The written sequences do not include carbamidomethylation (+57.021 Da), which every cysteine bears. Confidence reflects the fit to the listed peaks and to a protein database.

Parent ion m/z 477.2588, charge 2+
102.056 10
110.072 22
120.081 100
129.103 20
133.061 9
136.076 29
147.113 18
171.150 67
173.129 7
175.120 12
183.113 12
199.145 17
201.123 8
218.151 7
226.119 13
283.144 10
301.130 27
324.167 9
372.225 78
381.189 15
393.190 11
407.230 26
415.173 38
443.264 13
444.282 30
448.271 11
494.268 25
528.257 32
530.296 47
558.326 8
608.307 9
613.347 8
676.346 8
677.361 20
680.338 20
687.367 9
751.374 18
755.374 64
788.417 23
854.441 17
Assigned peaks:
120.08  immonium F
129.10  y1-H2O
136.08  immonium Y
147.11  y1
171.15  a2
199.15  b2
407.23  y3
608.31  y5
755.37  y6
854.44  y7
Candidate: VVFNSPYK (almost certain, 99%)
Formula: C46H68N10O12
Theoretical neutral mass: 952.5018 Da
Bond coverage: 5 of 7
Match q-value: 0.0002
From protein: 60S ribosomal protein L2 (SMACR_08848, A0A8S8ZX45)
Residues: 61-68
Organism: Sordaria macrospora

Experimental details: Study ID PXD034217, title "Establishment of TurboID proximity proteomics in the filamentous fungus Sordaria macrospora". The sample was sourced from Sordaria macrospora. Recorded for this sample: material: mycelium; medium: Sordaria Westergaard's medium with 50 nM biotin and 40 mg/L arginine; time: 4 days growth; treatment: biotin boost 10 µM, 30 min; extract: biotin affinity purification (Strep-Tactin). Enzymatic digestion was performed using trypsin. Instrument = Q Exactive HF. Fragment m/z values are singly charged equivalents where a charge could be assigned, and as recorded otherwise.